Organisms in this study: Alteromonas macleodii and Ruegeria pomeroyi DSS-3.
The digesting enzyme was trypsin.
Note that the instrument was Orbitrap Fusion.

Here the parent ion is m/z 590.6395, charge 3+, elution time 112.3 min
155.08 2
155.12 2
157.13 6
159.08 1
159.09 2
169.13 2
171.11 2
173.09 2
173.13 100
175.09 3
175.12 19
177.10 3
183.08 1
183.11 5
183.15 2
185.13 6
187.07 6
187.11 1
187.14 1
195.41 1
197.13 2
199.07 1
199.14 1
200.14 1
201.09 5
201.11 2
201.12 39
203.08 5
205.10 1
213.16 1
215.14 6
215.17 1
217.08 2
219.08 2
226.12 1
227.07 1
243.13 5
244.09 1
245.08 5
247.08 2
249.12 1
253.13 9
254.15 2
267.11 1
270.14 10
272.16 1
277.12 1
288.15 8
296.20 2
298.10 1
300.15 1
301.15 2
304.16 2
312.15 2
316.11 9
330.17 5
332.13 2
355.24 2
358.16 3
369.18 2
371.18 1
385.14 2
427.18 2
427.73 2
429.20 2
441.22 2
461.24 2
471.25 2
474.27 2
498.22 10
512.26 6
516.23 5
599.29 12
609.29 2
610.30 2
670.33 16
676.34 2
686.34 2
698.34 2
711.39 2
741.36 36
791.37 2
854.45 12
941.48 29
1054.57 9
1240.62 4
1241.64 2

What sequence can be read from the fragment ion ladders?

Precursor (3+) at m/z 590.6395: neutral mass 1768.897 Da.

y fragments, read from the C-terminus, starting with one water and one proton (19.018):
y1 175.12: +156.10 = R
y2 304.16: +129.04 = E
y3 441.22: +137.06 = H
y4 512.26: +71.04 = A
y5 599.29: +87.03 = S
y6 670.33: +71.04 = A
y7 741.36: +71.03 = A
y8 854.45: +113.09 = L/I
y9 941.48: +87.03 = S
y10 1054.57: +113.09 = L/I
y12 1240.62: +186.05 = a mass that would fit A + D, or E + G
Difference between MH+ and the last y ion: 529.28 = an unread stretch

b series, N-terminal residue first, counted from a proton (1.007):
b2 201.12: +200.11 = a mass that would fit L/I + S, or T + V
b3 288.15: +87.03 = S

Given the precursor mass, the b ion at 288.15 and the y ion at 1240.62 break bonds that are 242.14 apart: a mass that would fit E + L/I, or K + N

The steps fix [gap 200.11]S[gap 242.14][gap 186.05]LSLAASAHER, where a mass stands for residues that they leave open. Each L may be isoleucine.

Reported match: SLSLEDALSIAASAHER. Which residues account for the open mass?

SL accounts for the 200.11 gap (calc. 200.116).
LE accounts for the 242.14 gap (calc. 242.127).
DA accounts for the 186.05 gap (calc. 186.064).
Total: 1768.896 Da calculated, 1768.897 Da from the precursor.

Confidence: high
Labelled peaks: 173.13 -> a2, 201.12 -> b2, 741.36 -> y7, 941.48 -> y9, 175.12 -> y1, 670.33 -> y6, 854.45 -> y8, 599.29 -> y5, 270.14 -> b3-H2O, 316.11 -> EDA internal, 1054.57 -> y10, 288.15 -> b3, 215.14 -> LE-CO internal, 185.13 -> AL internal, 187.07 -> DA internal, 512.26 -> y4, 157.13 -> AL-CO internal, 183.11 -> b2-H2O, 245.08 -> ED internal, 243.13 -> LE internal, 330.17 -> SLE internal, 1240.62 -> y12, 358.16 -> LED internal, 676.34 -> y13-H2O^2, 429.20 -> LEDA internal, 312.15 -> SLE-H2O internal, 698.34 -> b7-H2O, 304.16 -> y2, 254.15 -> ALS-H2O internal, 427.73 -> y8^2, 441.22 -> y3, 217.08 -> ED-CO internal, 471.25 -> y9^2, 300.15 -> y5^2, 371.18 -> y7^2, 227.07 -> ED-H2O internal, 298.10 -> EDA-H2O internal, 159.08 -> AS internal, 267.11 -> HE internal, 272.16 -> ALS internal